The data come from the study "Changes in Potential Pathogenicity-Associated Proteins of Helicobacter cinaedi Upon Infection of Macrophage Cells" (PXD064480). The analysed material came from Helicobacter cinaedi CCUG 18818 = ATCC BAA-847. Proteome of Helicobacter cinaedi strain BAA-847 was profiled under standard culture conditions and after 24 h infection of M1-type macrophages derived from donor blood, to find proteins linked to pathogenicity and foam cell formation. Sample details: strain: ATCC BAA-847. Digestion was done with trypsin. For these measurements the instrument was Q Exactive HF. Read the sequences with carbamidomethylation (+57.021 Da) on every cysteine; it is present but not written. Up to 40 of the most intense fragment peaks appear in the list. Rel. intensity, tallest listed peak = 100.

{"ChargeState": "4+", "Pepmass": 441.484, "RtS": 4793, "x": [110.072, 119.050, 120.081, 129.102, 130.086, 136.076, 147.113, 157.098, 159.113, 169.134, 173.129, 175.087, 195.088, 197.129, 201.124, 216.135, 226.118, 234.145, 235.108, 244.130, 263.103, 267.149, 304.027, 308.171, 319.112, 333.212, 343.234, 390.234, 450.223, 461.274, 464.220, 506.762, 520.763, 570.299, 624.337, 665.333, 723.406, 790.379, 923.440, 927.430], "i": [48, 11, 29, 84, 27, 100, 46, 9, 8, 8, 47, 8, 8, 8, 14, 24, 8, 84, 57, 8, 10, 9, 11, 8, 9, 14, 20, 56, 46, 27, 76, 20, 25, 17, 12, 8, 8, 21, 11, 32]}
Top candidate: DFDKNLGHIVYAGVSK (secure, 99%)
Formula: C80H123N21O24
Theoretical neutral mass: 1761.9050 Da
Bonds covered: 10 of 15
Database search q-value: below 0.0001
Source protein: Phosphoribosylamine--glycine ligase (purD, A0AAI8QGD7)
Location: 356-371
Protein's organism: Helicobacter cinaedi
Marked peaks: 136.076 -> imm(Y); 129.102 -> y1-H2O+; 234.145 -> y2+; 464.220 -> b8++; 235.108 -> a2+; 390.234 -> y4+; 110.072 -> imm(H); 147.113 -> y1+; 927.430 -> b8+; 120.081 -> imm(F); 461.274 -> y5+; 130.086 -> y1-NH3+; 520.763 -> b9++; 216.135 -> y2-H2O+; 790.379 -> b7+; 570.299 -> b10++; 333.212 -> y3+; 624.337 -> y6+; 263.103 -> b2+; 157.098 -> int GV; 244.130 -> int DK; 195.088 -> int GH; 723.406 -> y7+; 308.171 -> int LGH